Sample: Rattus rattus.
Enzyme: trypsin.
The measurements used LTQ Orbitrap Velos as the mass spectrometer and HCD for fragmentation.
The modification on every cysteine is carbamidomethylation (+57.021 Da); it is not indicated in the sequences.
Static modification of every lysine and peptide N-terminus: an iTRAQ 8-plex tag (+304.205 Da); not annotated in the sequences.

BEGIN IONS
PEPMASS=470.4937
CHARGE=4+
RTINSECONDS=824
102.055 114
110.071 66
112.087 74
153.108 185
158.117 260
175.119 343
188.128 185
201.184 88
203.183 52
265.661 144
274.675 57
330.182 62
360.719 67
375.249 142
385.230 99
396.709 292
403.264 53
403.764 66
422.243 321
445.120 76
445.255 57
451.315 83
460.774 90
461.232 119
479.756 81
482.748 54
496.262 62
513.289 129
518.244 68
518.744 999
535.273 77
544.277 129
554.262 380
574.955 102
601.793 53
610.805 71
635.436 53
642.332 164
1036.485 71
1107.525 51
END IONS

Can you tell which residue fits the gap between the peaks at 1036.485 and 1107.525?
Delta = 71.040; match: alanine (A) (residue mass 71.037).

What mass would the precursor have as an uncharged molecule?
M = (m/z − 1.00728) × 4 = 1877.946 Da.

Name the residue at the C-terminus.
That is arginine (R).

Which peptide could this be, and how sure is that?
1. SREDEDALEQARR (prob. 0.99)

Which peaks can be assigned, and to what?
102.055 = imm(E), 112.087 = imm(R-17), 175.119 = y1, 265.661 = y4(2+), 274.675 = b2(2+), 330.182 = y5(2+), 385.230 = y3-17, 396.709 = b4(2+), 422.243 = y7(2+), 461.232 = b5(2+), 479.756 = y8(2+), 513.289 = y4-17, 518.744 = b6(2+), 535.273 = y9-18(2+), 544.277 = y9(2+), 554.262 = b7(2+), 601.793 = y10(2+), 610.805 = b8(2+), 642.332 = y5-17, 1036.485 = b6, 1107.525 = b7

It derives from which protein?
Bromodomain containing 4 (Brd4, D3ZGX8, Rattus norvegicus), residues 1518 to 1530.

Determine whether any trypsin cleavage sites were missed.
Yes: after R2 and R12 (2 in all).

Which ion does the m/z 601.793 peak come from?
m/z 601.793 is y10(2+): the last 10 residues (DEDALEQARR), charge 2+.